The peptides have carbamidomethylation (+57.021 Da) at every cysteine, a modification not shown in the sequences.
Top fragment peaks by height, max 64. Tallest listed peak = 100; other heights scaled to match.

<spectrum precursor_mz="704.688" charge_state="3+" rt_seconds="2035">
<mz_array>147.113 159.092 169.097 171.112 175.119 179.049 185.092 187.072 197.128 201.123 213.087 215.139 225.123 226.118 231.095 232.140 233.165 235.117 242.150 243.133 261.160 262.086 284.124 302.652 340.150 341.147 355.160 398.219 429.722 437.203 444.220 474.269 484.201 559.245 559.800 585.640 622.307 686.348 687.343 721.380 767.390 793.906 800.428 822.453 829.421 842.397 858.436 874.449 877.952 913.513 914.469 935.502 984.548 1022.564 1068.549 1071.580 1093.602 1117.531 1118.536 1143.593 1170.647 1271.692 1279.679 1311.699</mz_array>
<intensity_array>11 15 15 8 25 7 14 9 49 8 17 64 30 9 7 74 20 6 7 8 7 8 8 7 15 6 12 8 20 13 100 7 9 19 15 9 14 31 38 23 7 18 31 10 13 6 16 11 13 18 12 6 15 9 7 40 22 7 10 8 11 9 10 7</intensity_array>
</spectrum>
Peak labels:
175.119 → y(1)+ +R
232.140 → y(2)+ +G
444.220 → y(4)+ +PD
559.245 → y(5)+ +D
687.343 → y(6)+ +K
800.428 → y(7)+ +I
913.513 → y(8)+ +I
984.548 → y(9)+ +A
1071.580 → y(10)+ +S
1170.647 → y(11)+ +V
1271.692 → y(12)+ +T
793.906 → y(15)++ +GEE
829.421 → y(16)++ +A
877.952 → y(17)++ +P
585.640 → y(17)+++
243.133 → b(2)+ +EI
225.123 → b(2)-H2O+
340.150 → b(3)-H2O+
437.203 → b(4)-H2O+
874.449 → b(17)-H2O++
215.139 → a(2)+
169.097 → int. PA
185.092 → int. DP-CO
187.072 → int. GE
201.123 → int. TV
213.087 → int. DP
226.118 → int. PAG
284.124 → int. DPA
341.147 → int. DPAG
355.160 → int. PAGE
484.201 → int. PAGEE
Top candidate: EIDPAGEETVSAIIKDPDGR
Est. probability: 0.99
Modifications: none
Elemental formula: C89H146N24O35
Calculated monoisotopic mass: 2111.0382 Da
Bond coverage: 15 of 19
Protein: Filamin (EmuJ_000859700, A0A068YFL8)
Protein positions: 893-912
Species: Echinococcus multilocularis

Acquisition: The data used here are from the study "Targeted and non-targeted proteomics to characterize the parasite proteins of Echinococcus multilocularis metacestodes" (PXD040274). organism=Echinococcus multilocularis. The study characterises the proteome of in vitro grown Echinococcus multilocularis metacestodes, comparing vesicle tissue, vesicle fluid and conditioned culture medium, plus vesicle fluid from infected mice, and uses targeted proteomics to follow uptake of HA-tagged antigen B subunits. Experimental condition: material: metacestode vesicle tissue; method: nanoLC C18, Q Exactive, data-dependent label-free. Digested with trypsin. Note that fragmentation was by HCD.